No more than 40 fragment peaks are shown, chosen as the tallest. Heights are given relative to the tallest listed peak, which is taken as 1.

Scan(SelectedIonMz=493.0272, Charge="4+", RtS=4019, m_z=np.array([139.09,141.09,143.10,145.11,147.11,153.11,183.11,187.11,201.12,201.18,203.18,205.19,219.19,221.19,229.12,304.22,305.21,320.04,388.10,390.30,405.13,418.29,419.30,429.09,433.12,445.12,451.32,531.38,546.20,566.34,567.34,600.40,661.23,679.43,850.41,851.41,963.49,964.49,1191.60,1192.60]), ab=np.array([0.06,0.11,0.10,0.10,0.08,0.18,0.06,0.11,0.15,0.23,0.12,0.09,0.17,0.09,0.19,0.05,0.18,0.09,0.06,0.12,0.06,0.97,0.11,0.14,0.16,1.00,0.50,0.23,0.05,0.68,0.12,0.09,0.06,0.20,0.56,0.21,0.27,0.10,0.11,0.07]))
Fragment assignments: y1 +K(itraq8) (451.32); y6 (963.49); b1 +(itraq8)-L (418.29); y2-NH3 (531.38); a1 (390.30); y5 2+ or y1-H2O (433.12); b1 M+1 (419.30); y6 M+1 (964.49)
Ranking:
1) (itraq8)-LGGTC(cam)VNVGC(cam)VPK(itraq8) (prob. 50%)

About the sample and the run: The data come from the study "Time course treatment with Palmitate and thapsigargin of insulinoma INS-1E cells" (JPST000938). The sample is from Rattus rattus. Recorded for this sample: material: INS-1E insulinoma cells; strain: INS-1E. Protease: trypsin. Instrument: LTQ Orbitrap Velos, HCD. Fragment masses are of low resolution, good to about 0.5 m/z.